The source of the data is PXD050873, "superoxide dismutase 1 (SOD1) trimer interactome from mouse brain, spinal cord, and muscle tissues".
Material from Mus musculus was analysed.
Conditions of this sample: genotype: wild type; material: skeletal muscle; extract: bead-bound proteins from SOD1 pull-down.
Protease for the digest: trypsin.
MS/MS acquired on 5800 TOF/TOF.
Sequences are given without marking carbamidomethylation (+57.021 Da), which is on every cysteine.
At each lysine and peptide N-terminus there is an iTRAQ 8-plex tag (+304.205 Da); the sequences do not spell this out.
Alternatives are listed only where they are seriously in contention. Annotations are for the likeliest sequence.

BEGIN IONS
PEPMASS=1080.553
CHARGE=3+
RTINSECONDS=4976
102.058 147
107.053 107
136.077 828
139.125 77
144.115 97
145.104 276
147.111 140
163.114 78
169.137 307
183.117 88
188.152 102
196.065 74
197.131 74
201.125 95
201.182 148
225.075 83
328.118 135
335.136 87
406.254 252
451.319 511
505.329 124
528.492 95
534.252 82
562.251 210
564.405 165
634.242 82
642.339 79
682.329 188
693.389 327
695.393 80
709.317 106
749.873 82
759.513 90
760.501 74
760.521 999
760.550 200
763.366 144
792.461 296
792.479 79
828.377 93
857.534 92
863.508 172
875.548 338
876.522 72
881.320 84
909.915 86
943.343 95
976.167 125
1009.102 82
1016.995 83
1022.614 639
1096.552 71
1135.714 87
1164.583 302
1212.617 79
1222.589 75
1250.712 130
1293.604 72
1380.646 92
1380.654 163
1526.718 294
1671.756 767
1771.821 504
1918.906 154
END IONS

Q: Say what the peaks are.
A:
* 136.077 = immonium Y
* 406.254 = b1
* 451.319 = y1
* 505.329 = b2
* 564.405 = y2
* 693.389 = b4
* 760.521 = y4
* 792.461 = b5
* 857.534 = y5-H2O
* 863.508 = b6
* 875.548 = y5
* 1022.614 = y6
* 1135.714 = y7
* 1164.583 = b9
* 1250.712 = y8
* 1380.654 = b11
* 1771.821 = b14
* 1918.906 = b15

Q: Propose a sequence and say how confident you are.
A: TVGMVAGDEESYEVFADLFDPVIK
Match probability: 99%

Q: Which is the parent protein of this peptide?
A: Creatine kinase S-type, mitochondrial (Ckmt2, Q6P8J7), residues 105 to 128.

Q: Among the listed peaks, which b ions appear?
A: b1, b2, b4, b5, b6, b9, b11, b14 and b15.

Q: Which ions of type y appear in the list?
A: y1, y2, y4, y5, y6, y7 and y8.

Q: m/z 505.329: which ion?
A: The peak at m/z 505.329 belongs to b2, i.e. the first 2 residues (TV), charge 1+.